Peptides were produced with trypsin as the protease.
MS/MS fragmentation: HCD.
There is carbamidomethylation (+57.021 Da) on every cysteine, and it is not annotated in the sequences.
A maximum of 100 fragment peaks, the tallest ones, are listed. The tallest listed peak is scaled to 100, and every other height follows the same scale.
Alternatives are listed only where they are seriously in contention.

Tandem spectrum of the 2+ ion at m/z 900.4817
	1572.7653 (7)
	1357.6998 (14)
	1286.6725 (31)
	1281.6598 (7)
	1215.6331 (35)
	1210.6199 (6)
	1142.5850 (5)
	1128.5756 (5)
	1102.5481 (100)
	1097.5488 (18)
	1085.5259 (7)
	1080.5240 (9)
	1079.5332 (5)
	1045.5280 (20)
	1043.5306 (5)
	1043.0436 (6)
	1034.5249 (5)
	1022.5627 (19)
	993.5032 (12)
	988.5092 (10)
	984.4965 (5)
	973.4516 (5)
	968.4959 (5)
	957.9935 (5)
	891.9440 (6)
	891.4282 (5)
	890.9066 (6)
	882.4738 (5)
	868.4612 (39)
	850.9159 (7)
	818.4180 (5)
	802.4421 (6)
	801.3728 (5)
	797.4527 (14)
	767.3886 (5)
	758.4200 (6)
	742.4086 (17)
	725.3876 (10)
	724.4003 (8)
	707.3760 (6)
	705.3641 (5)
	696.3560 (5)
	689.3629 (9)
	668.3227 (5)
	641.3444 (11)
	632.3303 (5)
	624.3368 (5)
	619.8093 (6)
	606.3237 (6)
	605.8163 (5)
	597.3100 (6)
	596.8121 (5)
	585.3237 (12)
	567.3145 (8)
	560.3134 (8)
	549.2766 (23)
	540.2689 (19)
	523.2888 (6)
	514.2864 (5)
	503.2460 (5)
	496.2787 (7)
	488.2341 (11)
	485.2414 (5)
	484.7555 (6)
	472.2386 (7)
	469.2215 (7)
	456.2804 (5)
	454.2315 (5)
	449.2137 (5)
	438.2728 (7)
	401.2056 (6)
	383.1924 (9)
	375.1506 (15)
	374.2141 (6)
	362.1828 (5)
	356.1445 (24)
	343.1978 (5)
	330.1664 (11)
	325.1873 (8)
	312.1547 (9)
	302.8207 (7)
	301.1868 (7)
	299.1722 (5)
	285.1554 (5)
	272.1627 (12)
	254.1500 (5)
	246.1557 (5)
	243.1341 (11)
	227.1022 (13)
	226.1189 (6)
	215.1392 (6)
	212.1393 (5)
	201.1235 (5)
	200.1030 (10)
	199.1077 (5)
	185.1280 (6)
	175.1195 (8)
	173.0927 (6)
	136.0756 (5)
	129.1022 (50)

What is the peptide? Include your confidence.
* LESLAAIGGGELESVQAR (confident)

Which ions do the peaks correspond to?
175.12 (y1) | 246.16 (y2) | 374.21 (y3) | 560.31 (y5) | 689.36 (y6) | 802.44 (y7) | 988.51 (y9) | 1045.53 (y10) | 1102.55 (y11) | 1215.63 (y12) | 1286.67 (y13) | 1357.70 (y14) | 243.13 (b2) | 330.17 (b3) | 514.29 (b5) | 585.32 (b6) | 1085.53 (y11-NH3) | 312.15 (b3-H2O) | 496.28 (b5-H2O) | 567.31 (b6-H2O) | 215.14 (a2) | 254.15 (internal SLA-H2O) | 272.16 (internal SLA) | 285.16 (internal IGGG) | 299.17 (internal VQA) | 343.20 (internal SLAA) | 401.21 (internal ESLA)

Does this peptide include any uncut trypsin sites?
None present.

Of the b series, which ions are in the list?
b2, b3, b5 and b6.

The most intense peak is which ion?
Peak at m/z 1102.5481, assigned y11: the last 11 residues (GGGELESVQAR), charge 1+.